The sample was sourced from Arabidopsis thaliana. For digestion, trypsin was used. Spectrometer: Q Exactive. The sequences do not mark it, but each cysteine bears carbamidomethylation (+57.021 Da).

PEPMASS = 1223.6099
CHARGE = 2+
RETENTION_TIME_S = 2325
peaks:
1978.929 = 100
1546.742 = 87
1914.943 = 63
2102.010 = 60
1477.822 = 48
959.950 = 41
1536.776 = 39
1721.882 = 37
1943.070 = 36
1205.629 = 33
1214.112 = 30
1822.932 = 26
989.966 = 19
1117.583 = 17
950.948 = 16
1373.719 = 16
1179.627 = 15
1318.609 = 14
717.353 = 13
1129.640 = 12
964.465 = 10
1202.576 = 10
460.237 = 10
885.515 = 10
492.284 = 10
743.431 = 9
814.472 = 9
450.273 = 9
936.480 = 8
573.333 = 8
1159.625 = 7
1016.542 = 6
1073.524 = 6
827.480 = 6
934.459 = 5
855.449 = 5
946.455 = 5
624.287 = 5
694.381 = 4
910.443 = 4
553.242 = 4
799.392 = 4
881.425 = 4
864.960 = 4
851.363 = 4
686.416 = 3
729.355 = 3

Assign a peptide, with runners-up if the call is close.
FGYNAATGKYEDLMAAGIIDPTK
Assignment confidence: 99%

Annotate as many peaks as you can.
y4	460.237
b5	553.242
y5	573.333
b6	624.287
y6	686.416
y7	743.431
y8	814.472
y9	885.515
b9	910.443
y10	1016.542
b10	1073.524
y11	1129.640
b11	1202.576
y13	1373.719
y14	1536.776
y16	1721.882
y17	1822.932
b20	2102.010

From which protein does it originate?
Chaperonin 60 subunit beta 1, chloroplastic (CPN60B1, P21240), residues 533 to 555; the same sequence is also encoded elsewhere (other genes: 3).